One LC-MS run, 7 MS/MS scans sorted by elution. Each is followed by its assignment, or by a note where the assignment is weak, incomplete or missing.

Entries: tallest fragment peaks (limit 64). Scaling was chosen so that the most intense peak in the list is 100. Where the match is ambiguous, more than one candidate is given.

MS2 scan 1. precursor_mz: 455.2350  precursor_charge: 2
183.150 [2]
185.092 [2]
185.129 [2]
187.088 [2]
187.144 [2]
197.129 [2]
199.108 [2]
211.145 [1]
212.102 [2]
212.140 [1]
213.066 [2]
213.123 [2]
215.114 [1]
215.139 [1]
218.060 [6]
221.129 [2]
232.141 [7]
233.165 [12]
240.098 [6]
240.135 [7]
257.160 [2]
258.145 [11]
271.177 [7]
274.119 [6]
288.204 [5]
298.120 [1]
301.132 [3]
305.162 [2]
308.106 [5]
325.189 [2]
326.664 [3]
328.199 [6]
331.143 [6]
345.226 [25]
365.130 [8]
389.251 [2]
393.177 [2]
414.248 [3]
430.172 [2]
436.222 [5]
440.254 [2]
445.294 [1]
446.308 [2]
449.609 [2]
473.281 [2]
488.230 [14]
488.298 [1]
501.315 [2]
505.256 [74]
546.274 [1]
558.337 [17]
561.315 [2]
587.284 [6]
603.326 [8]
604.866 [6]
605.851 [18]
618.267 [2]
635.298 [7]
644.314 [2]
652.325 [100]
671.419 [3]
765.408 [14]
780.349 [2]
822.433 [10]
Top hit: SGLFC[Carbamidomethyl]GLR [almost certain, 99%]
Modifications: carbamidomethylation on C5
Formula: C39H64N12O11S
Explained intensity: 65%
Measured neutral mass: 908.455 Da
Peak labels: 218.060 = int C[Carbamidomethyl]G, 240.135 = b3-H2O+, 258.145 = b3+, 271.177 = y2-NH3+, 288.204 = y2+, 308.106 = int FC[Carbamidomethyl], 326.664 = y5++, 328.199 = y3-NH3+, 331.143 = int C[Carbamidomethyl]GL, 345.226 = y3+, 365.130 = int FC[Carbamidomethyl]G, 488.230 = y4-NH3+, 505.256 = y4+, 635.298 = y5-NH3+, 652.325 = y5+, 765.408 = y6+, 822.433 = y7+

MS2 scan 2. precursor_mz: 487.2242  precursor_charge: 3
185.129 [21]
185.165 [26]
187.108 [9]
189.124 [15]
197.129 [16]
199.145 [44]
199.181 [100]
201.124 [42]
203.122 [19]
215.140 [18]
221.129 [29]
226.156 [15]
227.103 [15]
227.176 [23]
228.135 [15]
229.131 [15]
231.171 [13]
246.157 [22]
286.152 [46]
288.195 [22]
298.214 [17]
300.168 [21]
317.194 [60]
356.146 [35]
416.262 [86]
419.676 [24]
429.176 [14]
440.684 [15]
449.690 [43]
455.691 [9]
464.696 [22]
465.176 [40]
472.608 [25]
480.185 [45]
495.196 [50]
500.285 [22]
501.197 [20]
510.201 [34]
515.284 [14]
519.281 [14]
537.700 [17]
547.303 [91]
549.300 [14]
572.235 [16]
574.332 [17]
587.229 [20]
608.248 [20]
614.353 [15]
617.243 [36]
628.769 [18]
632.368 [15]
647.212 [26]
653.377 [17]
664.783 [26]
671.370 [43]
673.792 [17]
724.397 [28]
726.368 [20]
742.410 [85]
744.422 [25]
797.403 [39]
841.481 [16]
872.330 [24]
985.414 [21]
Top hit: unassigned
Measured neutral mass: 1458.651 Da

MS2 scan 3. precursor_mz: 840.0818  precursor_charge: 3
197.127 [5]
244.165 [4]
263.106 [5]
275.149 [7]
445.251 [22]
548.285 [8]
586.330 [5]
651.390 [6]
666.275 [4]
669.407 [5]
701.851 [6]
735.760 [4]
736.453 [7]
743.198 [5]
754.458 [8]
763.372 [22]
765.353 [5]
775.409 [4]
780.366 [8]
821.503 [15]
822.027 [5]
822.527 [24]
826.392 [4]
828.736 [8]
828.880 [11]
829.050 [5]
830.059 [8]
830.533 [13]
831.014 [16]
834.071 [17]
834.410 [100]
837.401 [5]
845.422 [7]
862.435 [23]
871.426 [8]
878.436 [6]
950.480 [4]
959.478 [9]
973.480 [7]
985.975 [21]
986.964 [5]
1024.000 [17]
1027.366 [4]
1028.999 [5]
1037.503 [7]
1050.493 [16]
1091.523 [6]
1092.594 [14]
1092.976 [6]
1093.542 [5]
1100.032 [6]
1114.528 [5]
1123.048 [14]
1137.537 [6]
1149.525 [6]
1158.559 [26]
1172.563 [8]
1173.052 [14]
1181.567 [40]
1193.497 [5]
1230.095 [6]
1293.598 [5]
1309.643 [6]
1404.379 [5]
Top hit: RYVESQVYQGVVENLASEQAAR + a sodium ion in place of a proton (+21.982 Da) (site open) [highly likely, 90%]
Measured neutral mass: 2517.224 Da
Peak labels: 445.251 = y4+, 548.285 = b4+, 763.372 = b6+, 780.366 = b13++, 828.880 = b14-NH3++, 834.071 = p-H2O+++, 834.410 = p-NH3+++, 837.401 = b14++, 845.422 = b7-NH3+, 862.435 = b7+, 878.436 = y16++, 959.478 = y9+, 985.975 = y18++, 1028.999 = b18-NH3++, 1037.503 = b18++, 1050.493 = y19++, 1091.523 = y20-NH3++, 1100.032 = y20++, 1172.563 = b21++, 1173.052 = y21-NH3++, 1181.567 = y21++, 1309.643 = b11+

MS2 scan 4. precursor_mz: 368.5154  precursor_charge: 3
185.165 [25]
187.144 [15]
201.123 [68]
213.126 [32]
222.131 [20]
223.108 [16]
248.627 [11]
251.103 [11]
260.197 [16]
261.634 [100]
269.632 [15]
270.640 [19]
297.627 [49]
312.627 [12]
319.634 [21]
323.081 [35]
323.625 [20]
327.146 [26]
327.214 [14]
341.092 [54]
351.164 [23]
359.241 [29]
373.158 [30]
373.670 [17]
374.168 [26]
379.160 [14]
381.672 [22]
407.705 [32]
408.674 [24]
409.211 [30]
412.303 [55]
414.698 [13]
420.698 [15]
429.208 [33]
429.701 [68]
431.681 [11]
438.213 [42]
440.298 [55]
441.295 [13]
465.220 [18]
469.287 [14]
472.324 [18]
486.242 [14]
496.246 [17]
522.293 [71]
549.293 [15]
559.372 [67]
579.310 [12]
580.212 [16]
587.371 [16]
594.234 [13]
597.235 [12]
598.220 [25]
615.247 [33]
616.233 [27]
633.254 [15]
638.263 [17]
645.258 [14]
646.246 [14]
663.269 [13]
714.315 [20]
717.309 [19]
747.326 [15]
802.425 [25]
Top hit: DLIVDSYIK plus a calcium ion in place of two protons (+37.947 Da), site not determined [highly likely, 90%]
Measured neutral mass: 1102.524 Da
Peak labels: 201.123 = a2+, 260.197 = y2+, 323.625 = y5-NH3++, 373.158 = y6-NH3++, 381.672 = y6++, 429.208 = y7-H2O++, 429.701 = y7-NH3++, 438.213 = y7++, 486.242 = y8-NH3++, 645.258 = y5-H2O+, 646.246 = y5-NH3+, 663.269 = y5+

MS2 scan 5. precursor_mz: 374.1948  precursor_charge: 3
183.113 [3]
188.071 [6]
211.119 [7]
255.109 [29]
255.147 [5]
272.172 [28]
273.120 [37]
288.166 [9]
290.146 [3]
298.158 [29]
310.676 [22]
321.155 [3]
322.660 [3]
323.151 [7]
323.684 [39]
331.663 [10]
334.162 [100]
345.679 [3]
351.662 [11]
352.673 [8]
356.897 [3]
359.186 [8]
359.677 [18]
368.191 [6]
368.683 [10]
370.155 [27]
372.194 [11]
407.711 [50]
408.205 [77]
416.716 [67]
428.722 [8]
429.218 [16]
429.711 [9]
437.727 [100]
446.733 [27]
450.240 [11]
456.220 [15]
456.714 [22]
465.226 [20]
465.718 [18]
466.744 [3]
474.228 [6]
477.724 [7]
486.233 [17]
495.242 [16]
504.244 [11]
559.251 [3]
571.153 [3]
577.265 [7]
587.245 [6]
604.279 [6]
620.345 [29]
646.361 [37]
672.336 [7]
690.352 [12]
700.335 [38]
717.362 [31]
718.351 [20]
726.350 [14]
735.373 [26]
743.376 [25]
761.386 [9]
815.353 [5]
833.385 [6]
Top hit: unidentified
Measured neutral mass: 1119.563 Da

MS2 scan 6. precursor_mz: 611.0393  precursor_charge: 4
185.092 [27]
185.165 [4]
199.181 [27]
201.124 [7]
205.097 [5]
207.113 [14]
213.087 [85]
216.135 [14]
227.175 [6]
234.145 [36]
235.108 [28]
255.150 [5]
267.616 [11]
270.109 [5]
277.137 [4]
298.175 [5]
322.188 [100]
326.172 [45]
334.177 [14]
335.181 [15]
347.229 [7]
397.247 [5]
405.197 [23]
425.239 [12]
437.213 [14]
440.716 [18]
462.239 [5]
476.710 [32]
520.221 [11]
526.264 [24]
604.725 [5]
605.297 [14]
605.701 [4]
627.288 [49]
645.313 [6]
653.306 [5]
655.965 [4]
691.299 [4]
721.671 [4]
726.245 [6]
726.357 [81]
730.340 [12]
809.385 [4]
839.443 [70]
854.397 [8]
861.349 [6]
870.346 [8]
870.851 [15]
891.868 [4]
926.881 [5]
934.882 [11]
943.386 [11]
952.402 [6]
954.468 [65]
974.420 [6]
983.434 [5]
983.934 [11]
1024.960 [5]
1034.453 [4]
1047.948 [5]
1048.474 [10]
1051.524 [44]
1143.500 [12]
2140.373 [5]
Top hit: LLGPDVGFDSINDRPMAEELSK, carrying a calcium ion in place of two protons (+37.947 Da) at an undetermined site [about even, 40%]
Measured neutral mass: 2440.128 Da
Peak labels: 199.181 = a2+, 216.135 = y2-H2O+, 227.175 = b2+, 234.145 = y2+, 347.229 = y3+, 645.313 = y11++, 952.402 = b9+, 954.468 = y17++, 974.420 = b18-H2O++, 983.434 = b18++, 983.934 = b18++ isotope, 1047.948 = b19++

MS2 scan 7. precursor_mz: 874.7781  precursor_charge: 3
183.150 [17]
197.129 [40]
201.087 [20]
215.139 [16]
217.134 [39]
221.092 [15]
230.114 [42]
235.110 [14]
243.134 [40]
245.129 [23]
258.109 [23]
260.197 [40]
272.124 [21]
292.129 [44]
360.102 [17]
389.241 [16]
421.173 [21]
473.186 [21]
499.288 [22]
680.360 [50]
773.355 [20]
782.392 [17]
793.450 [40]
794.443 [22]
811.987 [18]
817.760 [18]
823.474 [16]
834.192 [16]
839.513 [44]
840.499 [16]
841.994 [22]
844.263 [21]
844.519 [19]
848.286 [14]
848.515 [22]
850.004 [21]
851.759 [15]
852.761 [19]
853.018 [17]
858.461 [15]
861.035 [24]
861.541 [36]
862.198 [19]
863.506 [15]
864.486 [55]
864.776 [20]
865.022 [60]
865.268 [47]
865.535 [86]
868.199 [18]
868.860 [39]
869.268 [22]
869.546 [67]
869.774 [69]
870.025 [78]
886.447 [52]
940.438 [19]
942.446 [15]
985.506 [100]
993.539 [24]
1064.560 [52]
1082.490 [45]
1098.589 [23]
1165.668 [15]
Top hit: YGLSAGHSLVIEDDVAEALYQELK isolated at M+2 [almost certain, 99%]
Modifications: none
Formula: C117H182N28O40
Explained intensity: 30%
Measured neutral mass: 2621.312 Da (M+2 peak)
Peak labels: 221.092 = b2+, 260.197 = y2+, 272.124 = int AEA, 360.102 = int EDD, 389.241 = y3+, 421.173 = int YQE, 473.186 = int IEDD, 499.288 = y4-H2O+, 680.360 = y5+, 773.355 = b8+, 793.450 = y6+, 864.486 = y7+, 886.447 = b9+, 985.506 = b10+, 993.539 = y8+, 1064.560 = y9+, 1098.589 = b11+

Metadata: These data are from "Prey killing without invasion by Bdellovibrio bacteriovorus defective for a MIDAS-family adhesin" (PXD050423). Proteomics of empty E. coli prey bdelloplasts left after predation by a Bdellovibrio bacteriovorus mutant lacking the MIDAS adhesin gene bd0875. The aim was to show that predator proteins secreted during failed invasion remain in the dead prey. A single enriched sample was analysed. The sample: organism: Escherichia coli prey with Bdellovibrio bacteriovorus predator; strain: B. bacteriovorus HD100 Δbd0875 on E. coli S17-1; material: empty bdelloplasts enriched by Percoll gradient; genotype: predator deletion of bd0875 (MIDAS adhesin). Cleavage enzyme: trypsin. Acquisition details: instrument Q Exactive, fragmentation HCD.